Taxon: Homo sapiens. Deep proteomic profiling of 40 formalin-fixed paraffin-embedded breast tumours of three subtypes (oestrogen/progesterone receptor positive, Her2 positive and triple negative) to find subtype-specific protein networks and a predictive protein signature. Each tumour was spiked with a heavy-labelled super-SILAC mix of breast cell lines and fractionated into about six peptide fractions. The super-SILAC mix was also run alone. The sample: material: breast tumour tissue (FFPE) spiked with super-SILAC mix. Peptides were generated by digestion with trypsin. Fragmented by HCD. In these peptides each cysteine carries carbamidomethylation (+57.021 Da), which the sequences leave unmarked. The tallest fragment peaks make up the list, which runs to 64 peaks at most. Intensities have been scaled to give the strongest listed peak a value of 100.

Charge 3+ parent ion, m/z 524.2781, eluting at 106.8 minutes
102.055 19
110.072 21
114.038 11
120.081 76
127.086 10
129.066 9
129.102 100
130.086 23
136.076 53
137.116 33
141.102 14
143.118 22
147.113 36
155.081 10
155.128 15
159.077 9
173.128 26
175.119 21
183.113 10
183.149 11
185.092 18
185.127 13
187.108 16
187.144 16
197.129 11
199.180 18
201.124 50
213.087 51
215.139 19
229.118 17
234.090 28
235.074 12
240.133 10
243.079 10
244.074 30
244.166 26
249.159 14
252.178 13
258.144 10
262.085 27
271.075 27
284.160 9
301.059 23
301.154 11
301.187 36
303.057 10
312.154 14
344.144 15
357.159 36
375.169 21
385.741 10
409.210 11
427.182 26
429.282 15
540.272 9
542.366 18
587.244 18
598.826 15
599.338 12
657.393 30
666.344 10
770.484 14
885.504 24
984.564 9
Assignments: 147.113 = y1, 244.166 = y2, 301.187 = y3, 429.282 = y4, 542.366 = y5, 657.393 = y6, 770.484 = y7, 385.741 = y7 2+, 885.504 = y8, 984.564 = y9, 598.826 = y11 2+, 262.085 = b2, 375.169 = b3, 587.244 = b5, 129.102 = y1-H2O, 130.086 = y1-NH3, 284.160 = y3-NH3, 244.074 = b2-H2O, 357.159 = b3-H2O, 234.090 = a2, 312.154 = PDV internal, 344.144 = DLD internal, 427.182 = PDVD internal
Rank 1: [Carbamyl]-MSLPDVDLDLKGPK
Probability correct: 99%
Mods: carbamylation on the N-terminus | Precursor mass error: +3.3 ppm | Bond coverage: 11 of 13 | Protein match: Neuroblast differentiation-associated protein AHNAK (AHNAK, Q09666) | Species: Homo sapiens | Observed mass: 1569.812 Da